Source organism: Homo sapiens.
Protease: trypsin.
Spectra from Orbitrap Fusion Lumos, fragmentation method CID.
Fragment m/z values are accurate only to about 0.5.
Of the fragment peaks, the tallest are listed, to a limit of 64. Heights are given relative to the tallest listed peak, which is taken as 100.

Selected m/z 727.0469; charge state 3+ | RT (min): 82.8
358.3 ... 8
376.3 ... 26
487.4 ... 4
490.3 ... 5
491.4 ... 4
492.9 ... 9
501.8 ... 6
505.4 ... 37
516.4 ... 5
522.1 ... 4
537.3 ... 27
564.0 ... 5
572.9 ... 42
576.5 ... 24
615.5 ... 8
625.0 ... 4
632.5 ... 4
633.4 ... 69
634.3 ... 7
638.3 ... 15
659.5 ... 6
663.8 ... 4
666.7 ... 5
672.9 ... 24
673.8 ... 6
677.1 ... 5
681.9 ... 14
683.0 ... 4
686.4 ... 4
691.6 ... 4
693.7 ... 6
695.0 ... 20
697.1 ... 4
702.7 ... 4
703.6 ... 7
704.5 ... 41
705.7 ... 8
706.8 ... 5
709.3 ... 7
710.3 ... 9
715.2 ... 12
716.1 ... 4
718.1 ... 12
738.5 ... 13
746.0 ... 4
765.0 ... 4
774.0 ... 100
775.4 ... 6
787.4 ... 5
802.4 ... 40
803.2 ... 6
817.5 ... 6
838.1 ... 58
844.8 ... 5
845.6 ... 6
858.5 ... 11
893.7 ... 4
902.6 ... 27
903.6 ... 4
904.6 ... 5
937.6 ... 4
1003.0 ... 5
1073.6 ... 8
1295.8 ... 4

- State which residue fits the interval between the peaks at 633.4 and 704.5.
  A difference of 71.1 is observed; it matches alanine (A), residue mass 71.0.

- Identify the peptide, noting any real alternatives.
  [TMT6plex]-QPM[Oxidation]NAASGAAMSLAGAEK[TMT6plex] (very high)

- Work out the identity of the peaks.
  b1 (358.3); y1 (376.3); y2-H2O (487.4); y2 (505.4); b9²⁺ (537.3); b10²⁺ (572.9); y3 (576.5); y4-H2O (615.5); y4 (633.4); y4 13C (634.3); b11²⁺ (638.3); b12-H2O²⁺ (672.9); b12²⁺ (681.9); y5-H2O (686.4); y13²⁺ (697.1); y5 (704.5); y5 13C (705.7); b13²⁺ (738.5); b14-H2O²⁺ (765.0); b14²⁺ (774.0); b5 (787.4); b15²⁺ (802.4); y6 (817.5); b16²⁺ (838.1); b6 (858.5); b17²⁺ or y17-H2O²⁺ (902.6); y7 (904.6); b9 (1073.6)